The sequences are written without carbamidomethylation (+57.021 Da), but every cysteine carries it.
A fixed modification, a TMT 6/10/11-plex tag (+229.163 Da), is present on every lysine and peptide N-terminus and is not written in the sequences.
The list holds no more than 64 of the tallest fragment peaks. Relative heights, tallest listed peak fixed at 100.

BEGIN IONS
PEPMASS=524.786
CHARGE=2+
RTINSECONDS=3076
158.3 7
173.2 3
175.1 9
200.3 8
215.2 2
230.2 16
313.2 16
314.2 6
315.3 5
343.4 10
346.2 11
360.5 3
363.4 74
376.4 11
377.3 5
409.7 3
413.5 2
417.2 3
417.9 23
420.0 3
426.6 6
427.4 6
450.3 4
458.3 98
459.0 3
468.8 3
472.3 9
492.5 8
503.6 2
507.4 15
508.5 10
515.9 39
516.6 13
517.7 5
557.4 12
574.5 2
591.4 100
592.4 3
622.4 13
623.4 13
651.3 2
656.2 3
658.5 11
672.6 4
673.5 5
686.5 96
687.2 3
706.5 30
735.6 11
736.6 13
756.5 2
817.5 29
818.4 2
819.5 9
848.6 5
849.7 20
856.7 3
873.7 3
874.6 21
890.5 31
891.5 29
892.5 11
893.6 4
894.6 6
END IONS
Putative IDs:
#1 LDVEMGR | near certain
Mods: only the fixed ones
Theoretical neutral mass: 1047.5586 Da
Intensity explained: 59%
Bonds covered: 6 of 6
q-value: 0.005
Protein: Cystatin-C (Cst3, P21460)
Location: 84-90
Taxon: Mus musculus
Neutral mass: 1047.557 Da
Specificity: one end was not made by the enzyme
Order not fixed by the main ion series: none
Fragment ions: 591.4 y5, 458.3 b2, 686.5 b4, 363.4 y3, 515.9 prec-H2O++, 706.5 y6, 817.5 b5, 874.6 b6, 557.4 b3, 658.5 a4, 346.2 y3-NH3, 343.4 b1, 175.1 y1, 158.3 y1-NH3, 592.4 y5 iso1, 856.7 b6-H2O, 818.4 b5 iso1, 215.2 y2-NH3

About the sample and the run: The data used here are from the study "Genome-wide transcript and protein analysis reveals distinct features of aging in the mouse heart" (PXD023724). This one is from Mus musculus. The proteins had been digested by trypsin. Fragmentation: CID; instrument: Orbitrap Fusion. Fragments were measured at unit resolution, so match them within 0.5 m/z.